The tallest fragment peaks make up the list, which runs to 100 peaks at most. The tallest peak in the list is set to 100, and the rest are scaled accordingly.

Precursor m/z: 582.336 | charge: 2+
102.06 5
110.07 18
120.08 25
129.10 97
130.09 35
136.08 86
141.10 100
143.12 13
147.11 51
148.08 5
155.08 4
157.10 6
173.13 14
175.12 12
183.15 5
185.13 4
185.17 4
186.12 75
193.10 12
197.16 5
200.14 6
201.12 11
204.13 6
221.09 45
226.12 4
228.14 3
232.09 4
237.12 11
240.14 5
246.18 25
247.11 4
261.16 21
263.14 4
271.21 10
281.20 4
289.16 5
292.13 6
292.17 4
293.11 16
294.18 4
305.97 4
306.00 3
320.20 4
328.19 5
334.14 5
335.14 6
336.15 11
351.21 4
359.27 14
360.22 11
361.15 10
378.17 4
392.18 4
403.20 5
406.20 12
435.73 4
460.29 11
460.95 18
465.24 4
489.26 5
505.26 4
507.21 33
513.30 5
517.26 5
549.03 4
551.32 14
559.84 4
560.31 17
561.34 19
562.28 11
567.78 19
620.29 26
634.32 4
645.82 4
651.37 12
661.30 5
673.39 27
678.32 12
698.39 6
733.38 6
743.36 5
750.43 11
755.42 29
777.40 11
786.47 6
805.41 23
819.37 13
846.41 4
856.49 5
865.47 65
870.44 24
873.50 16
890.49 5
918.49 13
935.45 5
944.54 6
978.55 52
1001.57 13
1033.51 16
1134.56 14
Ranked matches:
  K[+57.0215]LDVYEIVK (0.55)
  [+57.0215]-KLDVYEIVK (0.35)
Observed mass: 1162.657 Da
Fragment annotation, assuming the first: 102.06 = imm E, 129.10 = y1-H2O, 130.09 = y1-NH3, 136.08 = imm Y, 147.11 = y1, 246.18 = y2, 271.21 = a2, 281.20 = b2-H2O, 328.19 = int LDV, 359.27 = y3, 378.17 = int DVY, 392.18 = int VYE, 406.20 = int YEI, 505.26 = int VYEI, 507.21 = int DVYE, 513.30 = b4, 651.37 = y5, 750.43 = y6, 805.41 = b6, 865.47 = y7, 918.49 = b7, 978.55 = y8

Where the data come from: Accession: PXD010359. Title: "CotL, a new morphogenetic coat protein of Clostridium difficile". The sample comes from Clostridioides difficile 630. Sample details: strain: 630; material: spores; extract: total spore proteins, urea 8 M. The protease used was trypsin. These are HCD spectra acquired on Q Exactive HF.